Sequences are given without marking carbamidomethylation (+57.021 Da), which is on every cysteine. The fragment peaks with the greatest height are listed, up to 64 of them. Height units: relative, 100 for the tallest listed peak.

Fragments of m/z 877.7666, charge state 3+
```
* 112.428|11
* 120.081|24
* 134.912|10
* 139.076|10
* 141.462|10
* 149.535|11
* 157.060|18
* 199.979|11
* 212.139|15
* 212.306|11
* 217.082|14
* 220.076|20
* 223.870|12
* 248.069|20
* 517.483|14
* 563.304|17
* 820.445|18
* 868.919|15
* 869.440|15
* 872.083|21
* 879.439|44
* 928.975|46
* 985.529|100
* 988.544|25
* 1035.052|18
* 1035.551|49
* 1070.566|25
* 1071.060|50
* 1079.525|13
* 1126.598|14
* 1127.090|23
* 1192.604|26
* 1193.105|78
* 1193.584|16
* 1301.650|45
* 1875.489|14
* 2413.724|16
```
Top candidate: CSN(deam)EAVLVATFHPTDPTVLITCGK (0.90)
Mods: deamidation on N3 | Elemental formula: C114H183N29O38S2 | Theoretical neutral mass: 2630.2720 Da | Error: +2.3 ppm | Explained intensity: 37% | Precursor neutral mass: 2630.278 Da
Explained peaks: y20^2+ M+1 (1071.060) | y17^2+ (928.975) | y16^2+ (879.439) | y22^2+ (1192.604) | y9 (988.544) | y20^2+ (1070.566) | immonium F (120.081) | parent-NH3^3+ (872.083) | b2 (248.069) | a2 (220.076) | y19^2+ (1035.052) | int TD (217.082)

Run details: The specimen is from Homo sapiens. Sample details: material: colorectal tissue, microdissected cells (FFPE); clinical group: adenoma. Digestion of the proteins employed trypsin. Fragmentation technique: HCD.